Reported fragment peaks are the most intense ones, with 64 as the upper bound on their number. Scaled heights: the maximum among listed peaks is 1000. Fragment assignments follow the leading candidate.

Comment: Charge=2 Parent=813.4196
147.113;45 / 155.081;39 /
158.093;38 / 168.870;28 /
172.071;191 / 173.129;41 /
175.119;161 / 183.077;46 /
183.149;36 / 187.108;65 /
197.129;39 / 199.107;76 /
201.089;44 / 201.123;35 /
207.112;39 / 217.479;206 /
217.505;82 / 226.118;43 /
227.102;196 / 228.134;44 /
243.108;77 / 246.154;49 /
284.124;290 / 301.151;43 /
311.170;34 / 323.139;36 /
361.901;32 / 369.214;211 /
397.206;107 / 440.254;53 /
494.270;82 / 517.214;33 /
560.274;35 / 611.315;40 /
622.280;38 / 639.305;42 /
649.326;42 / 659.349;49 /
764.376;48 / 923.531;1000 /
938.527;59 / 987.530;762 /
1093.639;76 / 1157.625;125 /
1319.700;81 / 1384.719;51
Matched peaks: y1 +R (175.12), y5 (649.33), y8 +PQL (987.53), y8^2 (494.27), y10 +GL (1157.63), b2 +GN (172.07), b3 +A (243.11), b7 (639.31), y1-NH3 (158.09), y8-CH4SO (923.53), y10-CH4SO (1093.64), b4-NH3 (323.14), b7-NH3 (622.28), a7 (611.32), internal PEG (284.12), internal PEGL (397.21)
ID: GNAPEGLPQLM[Oxidation]EVVR
Confidence in the match: 90%
Other contenders: none
Chemical formula: C69H116N20O23S
Precursor error: +0.2 ppm
Explained intensity: 62%
Backbone bonds with an ion: 6 of 14
Species: Homo sapiens
Measured neutral mass: 1624.825 Da

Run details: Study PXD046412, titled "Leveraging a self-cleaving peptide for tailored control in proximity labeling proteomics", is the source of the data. Species sampled: Homo sapiens. Recorded for this sample: material: cells; extract: streptavidin pull-down of biotinylated proteins. enzyme=trypsin. Acquisition instrument: Q Exactive HF. Fragments with a clear isotope pattern were recalculated as singly charged ions.